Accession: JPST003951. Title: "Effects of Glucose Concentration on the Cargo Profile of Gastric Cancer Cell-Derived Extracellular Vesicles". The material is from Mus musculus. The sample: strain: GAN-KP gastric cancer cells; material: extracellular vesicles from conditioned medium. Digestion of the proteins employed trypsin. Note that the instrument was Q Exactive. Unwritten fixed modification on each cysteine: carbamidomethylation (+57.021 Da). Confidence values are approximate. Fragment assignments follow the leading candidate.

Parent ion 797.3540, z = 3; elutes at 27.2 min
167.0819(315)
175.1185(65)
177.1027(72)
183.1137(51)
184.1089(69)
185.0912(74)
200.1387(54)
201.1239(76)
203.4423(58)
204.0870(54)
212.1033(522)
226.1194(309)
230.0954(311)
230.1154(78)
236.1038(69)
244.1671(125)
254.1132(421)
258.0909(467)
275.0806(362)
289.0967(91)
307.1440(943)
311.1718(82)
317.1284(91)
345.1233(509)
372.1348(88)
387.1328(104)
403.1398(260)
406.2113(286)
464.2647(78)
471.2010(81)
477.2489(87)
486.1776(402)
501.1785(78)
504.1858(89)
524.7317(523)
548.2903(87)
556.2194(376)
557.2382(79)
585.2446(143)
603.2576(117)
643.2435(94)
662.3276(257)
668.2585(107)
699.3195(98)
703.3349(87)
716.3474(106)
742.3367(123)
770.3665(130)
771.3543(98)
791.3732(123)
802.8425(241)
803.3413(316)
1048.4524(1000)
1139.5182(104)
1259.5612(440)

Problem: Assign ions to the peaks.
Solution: y(2) +CK at 307.1440 | y(3) +V at 406.2113 | y(4) +A at 477.2489 | y(5) +A at 548.2903 | y(6) +N at 662.3276 | y(7) +E at 791.3732 | y(9) +PC at 1048.4524 | y(9)(2+) at 524.7317 | y(11) +PN at 1259.5612 | b(2) +NC at 275.0806 | b(3) +Q at 403.1398 | b(4) +T at 504.1858 | b(5) +V at 603.2576 | b(6) +L at 716.3474 | b(4)-H2O at 486.1776 | b(5)-H2O at 585.2446 | b(6)-NH3 at 699.3195 | SP-H2O internal at 167.0819 | TV-H2O internal at 183.1137 | PN-CO internal at 184.1089 | SP internal at 185.0912 | TV internal at 201.1239 | PN internal at 212.1033 | PC-CO internal at 230.0954 | QT internal at 230.1154 | PC internal at 258.0909 | CQ internal at 289.0967 | PCS internal at 345.1233 | NPC internal at 372.1348 | PCE internal at 387.1328 | NPCE internal at 501.1785 | PCSPN internal at 556.2194

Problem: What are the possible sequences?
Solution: NCQTVLAPCSPNPCENAAVCK [high]

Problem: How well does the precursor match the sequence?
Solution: Compared with the calculated m/z (797.3500), the error amounts to +5.0 ppm.

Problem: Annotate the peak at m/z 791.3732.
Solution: m/z 791.3732: y(7), the last 7 residues (ENAAVCK), charge 1+.